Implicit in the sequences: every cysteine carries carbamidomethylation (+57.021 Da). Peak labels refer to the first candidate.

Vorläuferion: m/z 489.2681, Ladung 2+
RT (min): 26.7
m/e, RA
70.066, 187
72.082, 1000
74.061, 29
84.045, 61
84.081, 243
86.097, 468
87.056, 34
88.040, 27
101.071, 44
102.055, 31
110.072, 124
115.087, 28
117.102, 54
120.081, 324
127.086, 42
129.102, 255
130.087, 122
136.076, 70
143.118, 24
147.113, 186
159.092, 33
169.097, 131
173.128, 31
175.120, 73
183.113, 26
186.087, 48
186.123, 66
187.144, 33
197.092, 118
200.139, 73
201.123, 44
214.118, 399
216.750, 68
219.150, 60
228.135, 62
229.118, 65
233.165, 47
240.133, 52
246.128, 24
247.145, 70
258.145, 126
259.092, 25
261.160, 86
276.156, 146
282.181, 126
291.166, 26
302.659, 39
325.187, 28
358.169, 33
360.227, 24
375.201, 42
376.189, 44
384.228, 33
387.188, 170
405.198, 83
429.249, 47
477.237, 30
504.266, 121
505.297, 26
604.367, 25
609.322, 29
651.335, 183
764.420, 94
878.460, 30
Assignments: y1 +K = 147.113, y2 +E = 276.156, y3 +E = 405.198, y4 +V = 504.266, y5 +F = 651.335, y6 +I = 764.420, y7 +N = 878.460, b2 +VN = 214.118, y1-H2O = 129.102, y1-NH3 = 130.087, y2-H2O = 258.145, y3-H2O = 387.188, b2-NH3 = 197.092, a2 = 186.123, internal-NI-CO = 200.139, internal-VE-CO = 201.123, internal-FV-CO = 219.150, internal-NI = 228.135, internal-VE = 229.118, internal-IF-CO = 233.165, internal-FV = 247.145, internal-EE = 259.092, internal-IF = 261.160, internal-IFV = 360.227, internal-NIF = 375.201, internal-FVE = 376.189, imm. V = 72.082, imm. E-H2O = 84.045, imm. K-NH3 = 84.081, imm. L/I = 86.097, imm. N = 87.056, imm. E = 102.055, imm. F = 120.081
Possible identities:
1. VNIFVEEK (99%)
Molecular formula: C45H72N10O14 | Bonds covered: 7 of 7 | Organism: Echinococcus multilocularis

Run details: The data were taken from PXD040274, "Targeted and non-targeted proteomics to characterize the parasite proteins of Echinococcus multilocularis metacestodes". In terms of species, the sample is from Echinococcus multilocularis. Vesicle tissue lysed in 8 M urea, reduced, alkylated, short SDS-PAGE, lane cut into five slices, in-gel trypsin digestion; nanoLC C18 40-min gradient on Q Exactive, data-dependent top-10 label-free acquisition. Conditions of this sample: material: metacestode vesicle tissue; method: nanoLC C18, Q Exactive, data-dependent label-free. The proteins underwent trypsin digestion. The fragmentation method was HCD.